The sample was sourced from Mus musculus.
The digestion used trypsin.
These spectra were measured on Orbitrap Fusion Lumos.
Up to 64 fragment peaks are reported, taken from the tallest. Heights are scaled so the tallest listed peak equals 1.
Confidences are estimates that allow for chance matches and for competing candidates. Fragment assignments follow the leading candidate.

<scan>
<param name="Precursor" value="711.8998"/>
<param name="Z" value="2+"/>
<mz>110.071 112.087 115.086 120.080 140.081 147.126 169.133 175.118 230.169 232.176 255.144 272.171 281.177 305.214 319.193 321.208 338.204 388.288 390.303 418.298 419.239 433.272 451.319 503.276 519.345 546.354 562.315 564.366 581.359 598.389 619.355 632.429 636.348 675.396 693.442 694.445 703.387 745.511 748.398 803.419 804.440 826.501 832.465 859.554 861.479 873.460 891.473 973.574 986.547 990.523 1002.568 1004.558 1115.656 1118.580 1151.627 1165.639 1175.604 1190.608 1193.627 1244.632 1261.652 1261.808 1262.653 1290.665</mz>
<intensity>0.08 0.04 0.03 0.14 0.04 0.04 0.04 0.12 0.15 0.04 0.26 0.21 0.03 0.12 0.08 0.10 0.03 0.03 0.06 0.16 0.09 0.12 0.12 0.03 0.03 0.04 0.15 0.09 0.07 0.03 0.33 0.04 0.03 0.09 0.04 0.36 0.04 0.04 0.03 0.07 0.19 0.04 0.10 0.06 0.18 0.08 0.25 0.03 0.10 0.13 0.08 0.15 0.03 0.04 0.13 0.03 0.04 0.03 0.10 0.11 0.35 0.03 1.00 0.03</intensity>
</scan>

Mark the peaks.
- 112.087: imm(R-NH3)
- 120.080: imm(F)
- 175.118: y1
- 255.144: y2-NH3
- 272.171: y2
- 305.214: tag ion
- 419.239: y3
- 433.272: b1
- 562.315: b2
- 619.355: y5
- 675.396: b3
- 703.387: precursor-NH3²⁺
- 748.398: y6
- 804.440: b4
- 861.479: y7
- 873.460: b5-H2O
- 891.473: b5
- 986.547: b6-H2O
- 990.523: y8
- 1004.558: b6
- 1151.627: b7

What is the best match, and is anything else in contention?
(+304.21)-QELESLFPR - 0.99

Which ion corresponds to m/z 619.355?
What appears at m/z 619.355 is y5, namely the last 5 residues (SLFPR), charge 1+.

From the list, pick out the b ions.
b1, b2, b3, b4, b5, b6 and b7.